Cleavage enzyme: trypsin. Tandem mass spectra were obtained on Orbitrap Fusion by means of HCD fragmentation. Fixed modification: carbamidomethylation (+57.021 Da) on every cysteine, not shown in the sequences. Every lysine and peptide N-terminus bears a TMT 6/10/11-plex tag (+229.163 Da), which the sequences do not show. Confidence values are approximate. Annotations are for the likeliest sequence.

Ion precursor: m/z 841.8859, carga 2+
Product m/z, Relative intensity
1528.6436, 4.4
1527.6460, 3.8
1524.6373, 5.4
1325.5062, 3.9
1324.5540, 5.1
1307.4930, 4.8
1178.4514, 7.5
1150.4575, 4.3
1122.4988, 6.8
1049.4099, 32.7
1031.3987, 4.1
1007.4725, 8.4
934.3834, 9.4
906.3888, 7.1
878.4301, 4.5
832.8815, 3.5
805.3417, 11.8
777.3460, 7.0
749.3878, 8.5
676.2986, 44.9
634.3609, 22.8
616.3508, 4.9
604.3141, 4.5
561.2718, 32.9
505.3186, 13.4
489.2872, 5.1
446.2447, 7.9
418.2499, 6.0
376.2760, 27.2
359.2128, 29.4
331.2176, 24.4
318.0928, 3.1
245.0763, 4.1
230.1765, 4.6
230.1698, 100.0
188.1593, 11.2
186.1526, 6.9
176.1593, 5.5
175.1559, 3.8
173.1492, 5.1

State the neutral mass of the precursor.
Applying (m/z − 1.00728) × 2 yields 1681.757 Da.

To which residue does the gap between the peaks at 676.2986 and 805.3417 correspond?
A difference of 129.0431 is observed; it matches glutamate (E), residue mass 129.0426.

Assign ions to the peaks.
376.2760 y1 +K, 505.3186 y2 +E, 634.3609 y3 +E, 749.3878 y4 +D, 878.4301 y5 +E, 1007.4725 y6 +E, 1122.4988 y7 +D, 1324.5540 y9 +SD, 359.2128 b1 +E, 446.2447 b2 +S, 561.2718 b3 +D, 676.2986 b4 +D, 805.3417 b5 +E, 934.3834 b6 +E, 1049.4099 b7 +D, 1178.4514 b8 +E, 1307.4930 b9 +E, 616.3508 y3-H2O, 1031.3987 b7-H2O, 331.2176 a1, 418.2499 a2, 777.3460 a5, 906.3888 a6, 1150.4575 a8, 832.8815 precursor-H2O²⁺, 245.0763 internal DE, 318.0928 internal SDD, 230.1698 intact tag

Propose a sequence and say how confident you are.
ESDDEEDEEK, probability 0.99

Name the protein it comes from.
Transmembrane protein 132B (Tmem132b, A0A0G2K3D9), residues 550 to 559.

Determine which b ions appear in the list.
b1, b2, b3, b4, b5, b6, b7, b8 and b9.